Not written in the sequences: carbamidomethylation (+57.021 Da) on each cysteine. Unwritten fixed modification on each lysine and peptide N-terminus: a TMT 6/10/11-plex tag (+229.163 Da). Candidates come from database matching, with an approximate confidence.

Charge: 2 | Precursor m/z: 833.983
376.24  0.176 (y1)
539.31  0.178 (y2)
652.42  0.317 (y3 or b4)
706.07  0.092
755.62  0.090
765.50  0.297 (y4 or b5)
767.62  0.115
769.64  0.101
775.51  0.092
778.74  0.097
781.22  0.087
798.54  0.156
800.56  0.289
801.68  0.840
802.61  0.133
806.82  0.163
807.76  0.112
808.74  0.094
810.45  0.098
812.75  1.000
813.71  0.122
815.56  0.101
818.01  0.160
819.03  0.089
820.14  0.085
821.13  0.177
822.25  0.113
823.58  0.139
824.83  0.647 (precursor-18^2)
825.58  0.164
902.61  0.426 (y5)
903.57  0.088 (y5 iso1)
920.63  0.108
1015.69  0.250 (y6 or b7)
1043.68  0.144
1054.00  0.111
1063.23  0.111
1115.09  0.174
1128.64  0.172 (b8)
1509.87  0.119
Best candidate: DSGYLHLLYK (very strong, 99%)
Mods: only the fixed ones
Chemical formula: C73[13C]8H125N15[15N]2O20
Theoretical neutral mass: 1665.9496 Da
Bond coverage: 3 of 9
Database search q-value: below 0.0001
Source protein: Nuclear pore complex protein Nup214 (NUP214, P35658)
Location: 791-800
Species: Homo sapiens
Order not fixed by the main ion series: D1-L5, H6-L8

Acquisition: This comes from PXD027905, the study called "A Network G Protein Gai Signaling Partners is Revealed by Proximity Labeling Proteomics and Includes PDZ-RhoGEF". Organism(s): Homo sapiens. Proteolytic enzyme: trypsin. MS/MS on Orbitrap Fusion, fragmentation by CID. Fragments were measured at unit resolution, so match them within 0.5 m/z.